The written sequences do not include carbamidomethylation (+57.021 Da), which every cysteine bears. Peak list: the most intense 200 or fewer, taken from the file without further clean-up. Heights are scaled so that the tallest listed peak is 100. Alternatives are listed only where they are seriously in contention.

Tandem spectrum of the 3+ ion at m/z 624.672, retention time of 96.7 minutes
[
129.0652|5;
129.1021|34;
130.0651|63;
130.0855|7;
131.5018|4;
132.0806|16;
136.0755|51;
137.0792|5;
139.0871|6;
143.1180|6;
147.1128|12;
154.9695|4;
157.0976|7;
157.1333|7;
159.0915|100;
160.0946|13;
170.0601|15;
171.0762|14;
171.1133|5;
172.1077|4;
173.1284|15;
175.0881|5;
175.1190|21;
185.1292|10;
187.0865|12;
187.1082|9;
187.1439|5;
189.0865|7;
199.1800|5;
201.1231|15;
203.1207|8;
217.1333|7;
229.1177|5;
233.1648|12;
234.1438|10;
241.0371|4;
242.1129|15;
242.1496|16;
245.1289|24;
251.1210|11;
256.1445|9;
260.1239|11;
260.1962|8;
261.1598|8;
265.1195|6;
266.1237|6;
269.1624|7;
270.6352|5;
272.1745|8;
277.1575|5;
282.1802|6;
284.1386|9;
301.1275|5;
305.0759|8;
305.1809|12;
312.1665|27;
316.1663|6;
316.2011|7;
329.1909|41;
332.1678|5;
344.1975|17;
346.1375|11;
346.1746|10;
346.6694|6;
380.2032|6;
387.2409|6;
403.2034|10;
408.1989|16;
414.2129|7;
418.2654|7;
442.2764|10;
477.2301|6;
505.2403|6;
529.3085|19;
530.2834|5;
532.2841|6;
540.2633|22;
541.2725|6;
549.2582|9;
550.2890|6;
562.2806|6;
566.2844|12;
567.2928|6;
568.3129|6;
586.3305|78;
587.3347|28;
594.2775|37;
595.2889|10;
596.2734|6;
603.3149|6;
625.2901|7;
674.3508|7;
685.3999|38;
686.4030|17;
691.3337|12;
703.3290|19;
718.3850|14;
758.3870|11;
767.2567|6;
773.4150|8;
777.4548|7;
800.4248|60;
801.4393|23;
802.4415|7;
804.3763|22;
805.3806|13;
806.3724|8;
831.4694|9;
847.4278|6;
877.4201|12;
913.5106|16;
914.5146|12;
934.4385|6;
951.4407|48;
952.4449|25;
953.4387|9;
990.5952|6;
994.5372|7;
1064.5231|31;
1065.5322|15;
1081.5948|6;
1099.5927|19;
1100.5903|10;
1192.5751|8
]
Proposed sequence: TSAVAPFVWLDVGSIPGR
Estimated probability: 0.99
PTMs: none
Formula: C87H134N22O24
Calculated mass: 1870.9941 Da
Bonds covered: 12 of 17
Precursor neutral mass: 1870.994 Da
Residues the ladder does not order: T1-S2, V4-F7, P16-G17
Peak identities: 159.0915 W immonium, 160.0946 W immonium iso1, 171.0762 b2-H2O, 175.1190 y1, 189.0865 b2, 242.1129 b3-H2O, 242.1496 int. AVA, 260.1239 b3, 312.1665 y3-NH3, 316.1663 int. APF, 329.1909 y3, 344.1975 int. PFV, 442.2764 y4, 529.3085 y5, 586.3305 y6, 587.3347 y6 iso1, 674.3508 b7, 685.3999 y7, 686.4030 y7 iso1, 758.3870 int. PFVWLD, 773.4150 b8, 800.4248 y8, 913.5106 y9, 914.5146 y9 iso1, 1099.5927 y10, 1100.5903 y10 iso1

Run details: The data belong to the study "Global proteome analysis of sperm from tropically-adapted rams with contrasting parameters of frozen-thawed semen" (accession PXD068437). The biological source of the sample is Ovis aries. Conditions of this sample: strain: hair sheep. Proteins were proteolysed with trypsin. The data come from Q Exactive Plus.